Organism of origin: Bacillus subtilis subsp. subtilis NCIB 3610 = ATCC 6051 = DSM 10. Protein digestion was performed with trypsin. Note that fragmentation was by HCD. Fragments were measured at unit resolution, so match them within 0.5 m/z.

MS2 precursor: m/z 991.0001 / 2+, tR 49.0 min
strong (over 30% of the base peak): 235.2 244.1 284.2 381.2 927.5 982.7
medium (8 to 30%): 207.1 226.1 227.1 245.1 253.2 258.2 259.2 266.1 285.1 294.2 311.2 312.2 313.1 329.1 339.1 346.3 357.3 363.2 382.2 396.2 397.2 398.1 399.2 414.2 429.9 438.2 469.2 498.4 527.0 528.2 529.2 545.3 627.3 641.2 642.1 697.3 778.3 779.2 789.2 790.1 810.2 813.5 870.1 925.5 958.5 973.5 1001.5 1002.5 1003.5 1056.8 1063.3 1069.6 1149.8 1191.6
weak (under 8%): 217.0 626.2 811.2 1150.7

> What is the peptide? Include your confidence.
1. ENIGMVFQHFHLFPHK, very high, 99%

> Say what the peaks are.
b2-H2O (226.1), b2 (244.1), y2-H2O (266.1), y2 (284.2), a3 (329.1), b3-H2O (339.1), b3 (357.3), y3-H2O (363.2), y3 (381.2), y3 13C (382.2), b4-H2O (396.2), b4 (414.2), b5-NH3 or y4 (528.2), b5 (545.3), b6-H2O (626.2), b6-NH3 (627.3), y7 (925.5)

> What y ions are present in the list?
y2, y3 and y7.